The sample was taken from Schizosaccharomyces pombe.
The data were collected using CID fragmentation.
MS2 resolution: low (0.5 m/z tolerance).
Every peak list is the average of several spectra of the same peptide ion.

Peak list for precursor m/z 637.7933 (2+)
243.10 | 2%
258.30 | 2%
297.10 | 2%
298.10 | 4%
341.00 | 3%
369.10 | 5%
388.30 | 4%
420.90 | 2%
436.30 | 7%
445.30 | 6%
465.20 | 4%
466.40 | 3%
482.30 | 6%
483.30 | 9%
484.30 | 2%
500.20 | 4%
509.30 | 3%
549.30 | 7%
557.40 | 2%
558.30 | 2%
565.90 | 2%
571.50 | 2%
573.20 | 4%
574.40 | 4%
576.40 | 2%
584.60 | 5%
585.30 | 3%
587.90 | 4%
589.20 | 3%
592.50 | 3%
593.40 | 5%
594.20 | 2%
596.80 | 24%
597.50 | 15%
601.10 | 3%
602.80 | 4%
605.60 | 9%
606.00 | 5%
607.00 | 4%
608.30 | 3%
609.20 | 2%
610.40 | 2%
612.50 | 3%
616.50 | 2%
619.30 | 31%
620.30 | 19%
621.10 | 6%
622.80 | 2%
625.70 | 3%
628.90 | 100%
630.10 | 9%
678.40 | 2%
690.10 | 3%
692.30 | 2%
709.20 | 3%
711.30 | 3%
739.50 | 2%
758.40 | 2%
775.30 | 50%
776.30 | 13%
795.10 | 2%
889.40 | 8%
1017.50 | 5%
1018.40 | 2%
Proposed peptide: QEGANPELNM(+15.99)R
Conf.: almost certain, 99%
PTMs: oxidation on M10 | Formula: C50H83N17O20S | Backbone bonds with an ion: 6 of 10 | Protein's organism: Schizosaccharomyces pombe
Labelled peaks: y3 +NM(+15.99)R at 436.30, y4 +L at 549.30, y6 +PE at 775.30, y7 +N at 889.40, y9 +GA at 1017.50, b5 at 500.20, b6 +P at 597.50, y6-NH3 at 758.40, b3-H2O at 297.10, b3-NH3 at 298.10, b4-NH3 at 369.10, b5-H2O at 482.30, b5-NH3 at 483.30, b7-NH3 at 709.20, p-H2O++ at 628.90, b5-NH3 isotope at 484.30, y6 isotope at 776.30, y9 isotope at 1018.40